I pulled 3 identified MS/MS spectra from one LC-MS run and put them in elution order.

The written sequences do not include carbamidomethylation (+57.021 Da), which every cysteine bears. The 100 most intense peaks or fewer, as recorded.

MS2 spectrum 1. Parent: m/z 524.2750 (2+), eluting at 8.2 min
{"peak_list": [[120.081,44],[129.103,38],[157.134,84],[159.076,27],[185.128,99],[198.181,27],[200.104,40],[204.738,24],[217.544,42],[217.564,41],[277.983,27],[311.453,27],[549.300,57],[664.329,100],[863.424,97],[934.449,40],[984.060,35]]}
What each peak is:
| m/z | ion |
|---|---|
| 157.134 | a2 |
| 185.128 | b2 |
| 200.104 | AQ internal |
| 549.300 | y5 |
| 664.329 | y6 |
| 863.424 | y8 |
| 934.449 | y9 |
Candidates:
* IAAQDSSTVR: 90%

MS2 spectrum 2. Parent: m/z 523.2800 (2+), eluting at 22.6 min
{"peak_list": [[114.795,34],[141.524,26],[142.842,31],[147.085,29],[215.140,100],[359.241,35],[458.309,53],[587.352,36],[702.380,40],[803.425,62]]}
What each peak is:
| m/z | ion |
|---|---|
| 215.140 | a2 |
| 359.241 | y3 |
| 458.309 | y4 |
| 587.352 | y5 |
| 702.380 | y6 |
| 803.425 | y7 |
Candidates:
* EITDEVLAR: 99%

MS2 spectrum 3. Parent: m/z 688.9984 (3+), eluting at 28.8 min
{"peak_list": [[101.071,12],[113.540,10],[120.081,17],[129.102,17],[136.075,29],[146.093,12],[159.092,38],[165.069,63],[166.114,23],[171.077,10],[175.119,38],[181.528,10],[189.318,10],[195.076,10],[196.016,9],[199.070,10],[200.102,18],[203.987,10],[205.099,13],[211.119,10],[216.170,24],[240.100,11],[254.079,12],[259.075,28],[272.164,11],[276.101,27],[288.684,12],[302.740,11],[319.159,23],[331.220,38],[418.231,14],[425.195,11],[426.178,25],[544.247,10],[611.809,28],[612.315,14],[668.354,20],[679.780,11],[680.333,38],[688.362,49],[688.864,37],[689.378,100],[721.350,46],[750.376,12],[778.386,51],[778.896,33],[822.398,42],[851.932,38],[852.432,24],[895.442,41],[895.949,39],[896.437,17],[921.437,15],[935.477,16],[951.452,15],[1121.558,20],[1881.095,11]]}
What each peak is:
| m/z | ion |
|---|---|
| 101.071 | imm Q |
| 120.081 | imm F |
| 136.075 | imm Y |
| 166.114 | y2(2+) |
| 175.119 | y1 |
| 259.075 | b2-17 |
| 276.101 | b2 |
| 331.220 | y2 |
| 544.247 | y4-17 |
| 611.809 | y10(2+) |
| 612.315 | y10(2+)+i |
| 668.354 | y11(2+) |
| 851.932 | y14(2+) |
| 852.432 | y14(2+)+i |
| 895.442 | y15(2+) |
| 895.949 | y15(2+)+i |
| 921.437 | y7-17 |
Candidates:
* M(ox)QSFGYIGNITYIDDRR: 90%

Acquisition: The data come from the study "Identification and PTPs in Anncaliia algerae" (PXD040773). Sample organism: Anncaliia algerae. The study sought new polar tube proteins of the microsporidian Anncaliia algerae. Polar tubes were purified from germinated spores, and their proteins were extracted in three ways (total extract, SDS extract, and sequential SDS then DTT extract) and identified by LC-MS/MS. Experimental condition: material: purified polar tubes from germinated spores; extract: sequential extract: 2.5% SDS, then 2.5% SDS with 100 mM DTT. The digest was prepared with trypsin. Which instrument and fragmentation? Q Exactive HF and HCD.